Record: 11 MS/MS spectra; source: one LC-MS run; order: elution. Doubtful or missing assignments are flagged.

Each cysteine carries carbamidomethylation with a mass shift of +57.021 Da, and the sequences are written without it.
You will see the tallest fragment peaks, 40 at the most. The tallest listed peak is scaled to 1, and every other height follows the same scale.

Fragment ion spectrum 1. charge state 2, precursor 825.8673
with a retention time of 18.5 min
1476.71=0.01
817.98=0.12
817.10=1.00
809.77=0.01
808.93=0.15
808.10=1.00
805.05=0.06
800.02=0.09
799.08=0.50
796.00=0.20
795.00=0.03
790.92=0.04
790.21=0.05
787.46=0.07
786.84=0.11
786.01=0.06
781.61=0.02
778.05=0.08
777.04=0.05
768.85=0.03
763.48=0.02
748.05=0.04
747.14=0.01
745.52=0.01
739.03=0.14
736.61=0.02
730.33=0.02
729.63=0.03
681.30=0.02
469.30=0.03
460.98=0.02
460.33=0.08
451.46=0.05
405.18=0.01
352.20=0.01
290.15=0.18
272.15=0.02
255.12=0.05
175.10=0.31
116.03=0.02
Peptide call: GYGYTGDRYGRDDR, very likely
Modified residues: none
Molecular formula: C69H99N23O25
Error: +1.1 ppm
Assigned peaks:
1476.71=0.01 <b13>
817.98=0.12 <n/a>
817.10=1.00 <precursor-H2O^2>
809.77=0.01 <n/a>
808.93=0.15 <n/a>
808.10=1.00 <n/a>
805.05=0.06 <n/a>
800.02=0.09 <n/a>
799.08=0.50 <n/a>
796.00=0.20 <n/a>
795.00=0.03 <n/a>
790.92=0.04 <n/a>
790.21=0.05 <n/a>
787.46=0.07 <n/a>
786.84=0.11 <n/a>
786.01=0.06 <n/a>
781.61=0.02 <n/a>
778.05=0.08 <n/a>
777.04=0.05 <n/a>
768.85=0.03 <n/a>
763.48=0.02 <y6-H2O>
748.05=0.04 <n/a>
747.14=0.01 <n/a>
745.52=0.01 <n/a>
739.03=0.14 <b13^2>
736.61=0.02 <n/a>
730.33=0.02 <n/a>
729.63=0.03 <n/a>
681.30=0.02 <b12^2>
469.30=0.03 <y7^2>
460.98=0.02 <n/a>
460.33=0.08 <y7-H2O^2>
451.46=0.05 <n/a>
405.18=0.01 <y3>
352.20=0.01 <n/a>
290.15=0.18 <y2>
272.15=0.02 <y2-H2O>
255.12=0.05 <n/a>
175.10=0.31 <y1>
116.03=0.02 <n/a>

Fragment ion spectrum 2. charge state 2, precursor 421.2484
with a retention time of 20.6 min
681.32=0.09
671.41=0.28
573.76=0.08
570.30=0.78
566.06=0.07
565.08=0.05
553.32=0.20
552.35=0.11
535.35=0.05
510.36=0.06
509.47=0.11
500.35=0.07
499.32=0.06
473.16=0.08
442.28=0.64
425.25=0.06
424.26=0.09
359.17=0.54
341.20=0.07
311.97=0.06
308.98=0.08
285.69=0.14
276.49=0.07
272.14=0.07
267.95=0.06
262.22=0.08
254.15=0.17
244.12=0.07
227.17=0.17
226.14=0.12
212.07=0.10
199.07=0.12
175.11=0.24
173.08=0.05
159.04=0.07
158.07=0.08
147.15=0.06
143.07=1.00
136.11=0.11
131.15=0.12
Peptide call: ASIQAVPR, likely; alternatively SALAGVAPR, long shot
More than one sequence is compatible with the scan.
Assigned peaks, taking the likeliest candidate:
681.32=0.09 <n/a>
671.41=0.28 <n/a>
573.76=0.08 <n/a>
570.30=0.78 <y5>
566.06=0.07 <n/a>
565.08=0.05 <n/a>
553.32=0.20 <b6-NH3 or y5-NH3>
552.35=0.11 <b6-H2O>
535.35=0.05 <n/a>
510.36=0.06 <n/a>
509.47=0.11 <n/a>
500.35=0.07 <n/a>
499.32=0.06 <n/a>
473.16=0.08 <n/a>
442.28=0.64 <y4>
425.25=0.06 <n/a>
424.26=0.09 <n/a>
359.17=0.54 <n/a>
341.20=0.07 <n/a>
311.97=0.06 <n/a>
308.98=0.08 <n/a>
285.69=0.14 <y5^2>
276.49=0.07 <n/a>
272.14=0.07 <n/a>
267.95=0.06 <n/a>
262.22=0.08 <n/a>
254.15=0.17 <b3-H2O or y2-H2O>
244.12=0.07 <a3>
227.17=0.17 <n/a>
226.14=0.12 <n/a>
212.07=0.10 <n/a>
199.07=0.12 <n/a>
175.11=0.24 <y1>
173.08=0.05 <n/a>
159.04=0.07 <n/a>
158.07=0.08 <y1-NH3>
147.15=0.06 <n/a>
143.07=1.00 <n/a>
136.11=0.11 <n/a>
131.15=0.12 <a2>

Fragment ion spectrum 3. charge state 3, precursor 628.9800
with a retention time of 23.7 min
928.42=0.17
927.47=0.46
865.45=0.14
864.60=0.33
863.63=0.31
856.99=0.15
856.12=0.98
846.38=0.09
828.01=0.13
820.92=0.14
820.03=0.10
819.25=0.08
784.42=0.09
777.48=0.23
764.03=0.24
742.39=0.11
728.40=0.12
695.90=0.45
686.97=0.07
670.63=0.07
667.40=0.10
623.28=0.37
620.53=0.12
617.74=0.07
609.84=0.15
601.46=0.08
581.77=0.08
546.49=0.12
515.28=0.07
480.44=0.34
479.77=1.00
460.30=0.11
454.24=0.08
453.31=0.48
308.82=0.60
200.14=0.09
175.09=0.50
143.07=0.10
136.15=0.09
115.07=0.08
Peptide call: AAAQADRAGDNIDRGLDR, very likely
Modified residues: none
Molecular formula: C74H125N29O29
Error: -0.9 ppm
Assigned peaks:
928.42=0.17 <b10 iso1>
927.47=0.46 <b10>
865.45=0.14 <n/a>
864.60=0.33 <n/a>
863.63=0.31 <n/a>
856.99=0.15 <n/a>
856.12=0.98 <b17^2>
846.38=0.09 <n/a>
828.01=0.13 <n/a>
820.92=0.14 <n/a>
820.03=0.10 <n/a>
819.25=0.08 <n/a>
784.42=0.09 <n/a>
777.48=0.23 <n/a>
764.03=0.24 <n/a>
742.39=0.11 <n/a>
728.40=0.12 <n/a>
695.90=0.45 <n/a>
686.97=0.07 <n/a>
670.63=0.07 <y12-H2O^2>
667.40=0.10 <b7-NH3>
623.28=0.37 <precursor-H2O^3>
620.53=0.12 <n/a>
617.74=0.07 <n/a>
609.84=0.15 <n/a>
601.46=0.08 <y11^2>
581.77=0.08 <y16^3>
546.49=0.12 <n/a>
515.28=0.07 <y14^3>
480.44=0.34 <n/a>
479.77=1.00 <y8^2>
460.30=0.11 <y4>
454.24=0.08 <n/a>
453.31=0.48 <y12^3>
308.82=0.60 <y5^2>
200.14=0.09 <n/a>
175.09=0.50 <y1>
143.07=0.10 <b2>
136.15=0.09 <n/a>
115.07=0.08 <a2>

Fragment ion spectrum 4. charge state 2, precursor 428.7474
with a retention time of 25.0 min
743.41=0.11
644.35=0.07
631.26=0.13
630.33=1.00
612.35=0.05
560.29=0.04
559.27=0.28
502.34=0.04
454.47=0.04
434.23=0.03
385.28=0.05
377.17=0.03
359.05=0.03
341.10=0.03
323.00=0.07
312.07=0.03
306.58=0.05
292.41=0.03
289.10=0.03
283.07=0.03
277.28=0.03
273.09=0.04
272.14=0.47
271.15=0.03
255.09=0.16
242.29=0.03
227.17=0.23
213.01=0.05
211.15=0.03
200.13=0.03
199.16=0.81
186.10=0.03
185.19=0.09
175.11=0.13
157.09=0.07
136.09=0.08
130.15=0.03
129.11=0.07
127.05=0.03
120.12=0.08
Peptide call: LLAGTEPR, very likely
Modified residues: none
Molecular formula: C37H65N11O12
Error: -1.4 ppm
Assigned peaks:
743.41=0.11 <y7>
644.35=0.07 <n/a>
631.26=0.13 <y6 iso1>
630.33=1.00 <y6>
612.35=0.05 <y6-H2O>
560.29=0.04 <y5 iso1>
559.27=0.28 <y5>
502.34=0.04 <y4>
454.47=0.04 <n/a>
434.23=0.03 <n/a>
385.28=0.05 <n/a>
377.17=0.03 <n/a>
359.05=0.03 <n/a>
341.10=0.03 <n/a>
323.00=0.07 <n/a>
312.07=0.03 <n/a>
306.58=0.05 <n/a>
292.41=0.03 <n/a>
289.10=0.03 <n/a>
283.07=0.03 <n/a>
277.28=0.03 <n/a>
273.09=0.04 <n/a>
272.14=0.47 <y2>
271.15=0.03 <n/a>
255.09=0.16 <y2-NH3>
242.29=0.03 <n/a>
227.17=0.23 <b2>
213.01=0.05 <n/a>
211.15=0.03 <n/a>
200.13=0.03 <n/a>
199.16=0.81 <a2>
186.10=0.03 <n/a>
185.19=0.09 <n/a>
175.11=0.13 <y1>
157.09=0.07 <y1-H2O>
136.09=0.08 <n/a>
130.15=0.03 <n/a>
129.11=0.07 <n/a>
127.05=0.03 <n/a>
120.12=0.08 <n/a>

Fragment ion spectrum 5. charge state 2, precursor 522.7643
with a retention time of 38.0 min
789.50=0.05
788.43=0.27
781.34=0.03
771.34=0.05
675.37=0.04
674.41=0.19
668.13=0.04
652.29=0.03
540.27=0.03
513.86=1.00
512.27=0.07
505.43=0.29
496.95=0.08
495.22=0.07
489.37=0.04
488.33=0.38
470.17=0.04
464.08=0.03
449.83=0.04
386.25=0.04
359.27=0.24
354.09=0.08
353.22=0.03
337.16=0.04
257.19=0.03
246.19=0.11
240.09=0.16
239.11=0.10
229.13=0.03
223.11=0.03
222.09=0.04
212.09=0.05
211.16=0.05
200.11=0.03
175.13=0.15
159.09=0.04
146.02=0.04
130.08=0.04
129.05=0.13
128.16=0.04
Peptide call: QQNWELAR, near certain
Modified residues: none
Molecular formula: C45H69N15O14
Error: -0.8 ppm
Assigned peaks:
789.50=0.05 <y6 iso1>
788.43=0.27 <y6>
781.34=0.03 <b6-H2O>
771.34=0.05 <n/a>
675.37=0.04 <y5 iso1>
674.41=0.19 <y5>
668.13=0.04 <n/a>
652.29=0.03 <n/a>
540.27=0.03 <b4-NH3>
513.86=1.00 <precursor-H2O^2>
512.27=0.07 <n/a>
505.43=0.29 <n/a>
496.95=0.08 <n/a>
495.22=0.07 <n/a>
489.37=0.04 <y4 iso1>
488.33=0.38 <y4>
470.17=0.04 <n/a>
464.08=0.03 <n/a>
449.83=0.04 <n/a>
386.25=0.04 <n/a>
359.27=0.24 <y3>
354.09=0.08 <b3-NH3>
353.22=0.03 <b3-H2O>
337.16=0.04 <n/a>
257.19=0.03 <b2>
246.19=0.11 <y2>
240.09=0.16 <b2-NH3>
239.11=0.10 <b2-H2O>
229.13=0.03 <n/a>
223.11=0.03 <n/a>
222.09=0.04 <n/a>
212.09=0.05 <n/a>
211.16=0.05 <n/a>
200.11=0.03 <n/a>
175.13=0.15 <y1>
159.09=0.04 <imm. W>
146.02=0.04 <n/a>
130.08=0.04 <n/a>
129.05=0.13 <n/a>
128.16=0.04 <n/a>

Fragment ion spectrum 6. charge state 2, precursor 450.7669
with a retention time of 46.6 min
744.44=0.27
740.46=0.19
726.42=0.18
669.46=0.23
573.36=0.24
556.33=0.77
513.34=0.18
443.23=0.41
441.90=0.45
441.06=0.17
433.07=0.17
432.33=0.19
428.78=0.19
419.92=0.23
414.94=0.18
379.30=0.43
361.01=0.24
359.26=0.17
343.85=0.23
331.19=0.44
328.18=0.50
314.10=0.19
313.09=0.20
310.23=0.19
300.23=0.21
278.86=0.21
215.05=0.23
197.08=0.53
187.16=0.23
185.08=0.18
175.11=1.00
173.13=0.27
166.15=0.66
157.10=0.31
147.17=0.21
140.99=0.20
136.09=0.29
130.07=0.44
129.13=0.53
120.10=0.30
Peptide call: not identified

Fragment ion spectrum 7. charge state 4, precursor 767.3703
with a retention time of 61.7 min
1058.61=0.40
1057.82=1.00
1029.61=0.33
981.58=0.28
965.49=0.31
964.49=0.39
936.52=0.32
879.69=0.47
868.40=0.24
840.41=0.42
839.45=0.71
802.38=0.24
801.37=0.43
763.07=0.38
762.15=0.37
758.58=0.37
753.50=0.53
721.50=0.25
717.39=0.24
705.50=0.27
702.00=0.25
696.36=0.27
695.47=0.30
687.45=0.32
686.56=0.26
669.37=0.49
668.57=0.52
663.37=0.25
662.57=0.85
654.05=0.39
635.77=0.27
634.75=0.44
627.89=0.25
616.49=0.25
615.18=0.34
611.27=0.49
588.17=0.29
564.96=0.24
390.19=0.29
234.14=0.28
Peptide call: no confident match

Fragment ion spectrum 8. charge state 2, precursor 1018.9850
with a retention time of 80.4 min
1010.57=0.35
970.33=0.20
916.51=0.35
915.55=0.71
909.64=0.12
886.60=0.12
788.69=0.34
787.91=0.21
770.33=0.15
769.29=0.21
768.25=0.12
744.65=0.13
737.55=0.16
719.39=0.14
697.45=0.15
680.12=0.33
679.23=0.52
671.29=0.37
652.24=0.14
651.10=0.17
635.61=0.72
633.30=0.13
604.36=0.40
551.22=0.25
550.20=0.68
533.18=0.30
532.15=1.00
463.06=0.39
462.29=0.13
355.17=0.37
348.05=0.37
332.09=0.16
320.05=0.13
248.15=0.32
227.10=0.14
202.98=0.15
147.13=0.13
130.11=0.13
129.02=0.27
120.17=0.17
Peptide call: unidentified

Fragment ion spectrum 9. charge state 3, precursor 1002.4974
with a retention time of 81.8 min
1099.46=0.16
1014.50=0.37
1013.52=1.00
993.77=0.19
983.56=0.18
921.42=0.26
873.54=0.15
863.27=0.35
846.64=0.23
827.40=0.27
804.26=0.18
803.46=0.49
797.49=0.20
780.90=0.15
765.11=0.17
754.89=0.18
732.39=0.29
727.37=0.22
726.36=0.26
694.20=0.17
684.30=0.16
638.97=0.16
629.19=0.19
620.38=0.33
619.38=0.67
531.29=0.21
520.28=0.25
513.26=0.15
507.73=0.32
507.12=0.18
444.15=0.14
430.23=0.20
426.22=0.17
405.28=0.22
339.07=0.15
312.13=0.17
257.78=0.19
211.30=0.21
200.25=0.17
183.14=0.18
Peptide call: STSATTTNVFPVDASGAQAGEPIAIVDNSGK, toss-up
Assigned peaks:
1099.46=0.16 <n/a>
1014.50=0.37 <y10 iso1>
1013.52=1.00 <y10>
993.77=0.19 <n/a>
983.56=0.18 <n/a>
921.42=0.26 <n/a>
873.54=0.15 <n/a>
863.27=0.35 <b9>
846.64=0.23 <n/a>
827.40=0.27 <n/a>
804.26=0.18 <n/a>
803.46=0.49 <y8>
797.49=0.20 <n/a>
780.90=0.15 <n/a>
765.11=0.17 <n/a>
754.89=0.18 <y16-H2O^2>
732.39=0.29 <y7>
727.37=0.22 <n/a>
726.36=0.26 <y15-H2O^2>
694.20=0.17 <n/a>
684.30=0.16 <n/a>
638.97=0.16 <n/a>
629.19=0.19 <n/a>
620.38=0.33 <y6 iso1>
619.38=0.67 <y6>
531.29=0.21 <b6-H2O>
520.28=0.25 <y5>
513.26=0.15 <n/a>
507.73=0.32 <y10^2>
507.12=0.18 <n/a>
444.15=0.14 <n/a>
430.23=0.20 <b5-H2O>
426.22=0.17 <n/a>
405.28=0.22 <y4>
339.07=0.15 <n/a>
312.13=0.17 <n/a>
257.78=0.19 <n/a>
211.30=0.21 <n/a>
200.25=0.17 <n/a>
183.14=0.18 <n/a>

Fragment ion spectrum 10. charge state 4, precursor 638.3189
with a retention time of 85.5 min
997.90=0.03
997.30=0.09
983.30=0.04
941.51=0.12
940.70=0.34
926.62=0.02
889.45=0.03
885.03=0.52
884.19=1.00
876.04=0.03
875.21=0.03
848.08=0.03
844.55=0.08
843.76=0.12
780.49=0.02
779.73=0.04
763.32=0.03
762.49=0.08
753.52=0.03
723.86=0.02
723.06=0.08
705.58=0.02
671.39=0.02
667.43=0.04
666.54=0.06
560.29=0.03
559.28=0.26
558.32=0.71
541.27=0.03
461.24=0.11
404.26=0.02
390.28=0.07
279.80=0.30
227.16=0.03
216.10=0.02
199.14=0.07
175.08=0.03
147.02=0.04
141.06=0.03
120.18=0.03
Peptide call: GWNFLRDERNESFDILPASQR, very likely
Modified residues: none
Molecular formula: C112H168N34O35
Error: +2.1 ppm
Assigned peaks:
997.90=0.03 <n/a>
997.30=0.09 <b16^2>
983.30=0.04 <n/a>
941.51=0.12 <n/a>
940.70=0.34 <b15^2>
926.62=0.02 <n/a>
889.45=0.03 <b7>
885.03=0.52 <n/a>
884.19=1.00 <b14^2>
876.04=0.03 <n/a>
875.21=0.03 <n/a>
848.08=0.03 <n/a>
844.55=0.08 <n/a>
843.76=0.12 <n/a>
780.49=0.02 <n/a>
779.73=0.04 <n/a>
763.32=0.03 <n/a>
762.49=0.08 <n/a>
753.52=0.03 <n/a>
723.86=0.02 <n/a>
723.06=0.08 <n/a>
705.58=0.02 <n/a>
671.39=0.02 <y6>
667.43=0.04 <n/a>
666.54=0.06 <n/a>
560.29=0.03 <n/a>
559.28=0.26 <y5 iso1>
558.32=0.71 <y5>
541.27=0.03 <y5-NH3>
461.24=0.11 <y4>
404.26=0.02 <n/a>
390.28=0.07 <y3>
279.80=0.30 <y5^2>
227.16=0.03 <n/a>
216.10=0.02 <a2>
199.14=0.07 <n/a>
175.08=0.03 <y1>
147.02=0.04 <n/a>
141.06=0.03 <n/a>
120.18=0.03 <imm. F>

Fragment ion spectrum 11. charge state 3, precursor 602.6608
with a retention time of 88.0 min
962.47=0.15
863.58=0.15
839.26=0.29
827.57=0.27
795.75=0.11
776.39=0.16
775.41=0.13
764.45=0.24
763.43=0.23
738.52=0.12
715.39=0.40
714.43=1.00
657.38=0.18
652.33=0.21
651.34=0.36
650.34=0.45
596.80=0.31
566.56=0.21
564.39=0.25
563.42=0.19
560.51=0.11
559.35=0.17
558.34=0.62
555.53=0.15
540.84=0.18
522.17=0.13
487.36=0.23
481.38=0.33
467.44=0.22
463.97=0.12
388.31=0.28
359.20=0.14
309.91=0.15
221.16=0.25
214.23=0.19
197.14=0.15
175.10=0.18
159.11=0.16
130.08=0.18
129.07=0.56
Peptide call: QLLDGHEWLGVAQLAR, near certain
Modified residues: none
Molecular formula: C81H128N24O23
Error: +1.2 ppm
Assigned peaks:
962.47=0.15 <b8-NH3>
863.58=0.15 <n/a>
839.26=0.29 <n/a>
827.57=0.27 <y8>
795.75=0.11 <n/a>
776.39=0.16 <b7-NH3>
775.41=0.13 <b7-H2O>
764.45=0.24 <n/a>
763.43=0.23 <n/a>
738.52=0.12 <n/a>
715.39=0.40 <y7 iso1>
714.43=1.00 <y7>
657.38=0.18 <y6>
652.33=0.21 <n/a>
651.34=0.36 <n/a>
650.34=0.45 <n/a>
596.80=0.31 <precursor-H2O^3>
566.56=0.21 <n/a>
564.39=0.25 <n/a>
563.42=0.19 <n/a>
560.51=0.11 <n/a>
559.35=0.17 <y5 iso1>
558.34=0.62 <y5>
555.53=0.15 <n/a>
540.84=0.18 <n/a>
522.17=0.13 <n/a>
487.36=0.23 <y4>
481.38=0.33 <b8-H2O^2>
467.44=0.22 <n/a>
463.97=0.12 <n/a>
388.31=0.28 <n/a>
359.20=0.14 <y3>
309.91=0.15 <n/a>
221.16=0.25 <n/a>
214.23=0.19 <a2>
197.14=0.15 <n/a>
175.10=0.18 <y1>
159.11=0.16 <imm. W>
130.08=0.18 <n/a>
129.07=0.56 <n/a>

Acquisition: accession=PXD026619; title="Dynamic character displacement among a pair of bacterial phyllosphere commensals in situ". The study's record names Rhizobium sp. Leaf68 and Sphingomonas sp. Leaf257. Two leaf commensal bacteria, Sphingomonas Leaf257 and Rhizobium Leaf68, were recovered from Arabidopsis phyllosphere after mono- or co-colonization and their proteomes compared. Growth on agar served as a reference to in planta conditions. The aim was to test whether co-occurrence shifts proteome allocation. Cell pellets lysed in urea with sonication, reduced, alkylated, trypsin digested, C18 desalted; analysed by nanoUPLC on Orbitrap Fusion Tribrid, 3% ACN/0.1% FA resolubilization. The peptides result from digestion with trypsin. Spectra were acquired by HCD fragmentation; the instrument was Orbitrap Fusion. MS2 resolution: low (0.5 m/z tolerance).